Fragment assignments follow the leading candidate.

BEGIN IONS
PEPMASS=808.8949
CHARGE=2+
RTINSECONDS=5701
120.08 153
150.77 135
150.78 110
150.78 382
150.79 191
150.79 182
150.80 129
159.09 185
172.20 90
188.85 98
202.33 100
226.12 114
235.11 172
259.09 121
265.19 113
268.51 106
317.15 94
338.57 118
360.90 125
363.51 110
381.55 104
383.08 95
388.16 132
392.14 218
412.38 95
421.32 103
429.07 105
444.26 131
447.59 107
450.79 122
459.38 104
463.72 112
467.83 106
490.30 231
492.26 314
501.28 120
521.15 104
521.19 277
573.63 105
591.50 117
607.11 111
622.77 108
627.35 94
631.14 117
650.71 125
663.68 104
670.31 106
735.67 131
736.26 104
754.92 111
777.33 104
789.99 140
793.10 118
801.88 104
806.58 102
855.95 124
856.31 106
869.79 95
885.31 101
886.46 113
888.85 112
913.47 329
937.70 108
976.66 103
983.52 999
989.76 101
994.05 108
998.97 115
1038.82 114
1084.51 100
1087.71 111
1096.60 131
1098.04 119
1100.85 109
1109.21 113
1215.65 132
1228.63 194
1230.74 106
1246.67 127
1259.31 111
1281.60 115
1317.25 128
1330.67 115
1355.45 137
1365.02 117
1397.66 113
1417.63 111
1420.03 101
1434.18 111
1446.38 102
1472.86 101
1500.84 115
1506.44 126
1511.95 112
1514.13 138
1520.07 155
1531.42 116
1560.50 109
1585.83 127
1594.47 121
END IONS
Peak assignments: [(120.08, "imm. F"), (235.11, "a2"), (392.14, "b3"), (492.26, "y9²⁺"), (521.19, "b4"), (886.46, "y8"), (983.52, "y9"), (1096.60, "y10")]
Possible sequences:
1) DFEELPPEAVDSLR (probable)
Modifications: none; Explained intensity: 17%; Bonds covered: 4 of 13; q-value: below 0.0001; From protein: Importin N-terminal domain-containing protein (CHLRE_02g097250v5, A0A2K3E212); Location: 70-83; Taxon: Chlamydomonas reinhardtii; Measured neutral mass: 1615.775 Da; Order taken from the database: D1-E3, P7-R14

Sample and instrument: Sample species: Chlamydomonas reinhardtii. Sample conditions: material: soluble secretome of mating gametes; extract: SDS-PAGE gel slice, tryptic digest. The digest was prepared with trypsin. These spectra were measured on Orbitrap Fusion.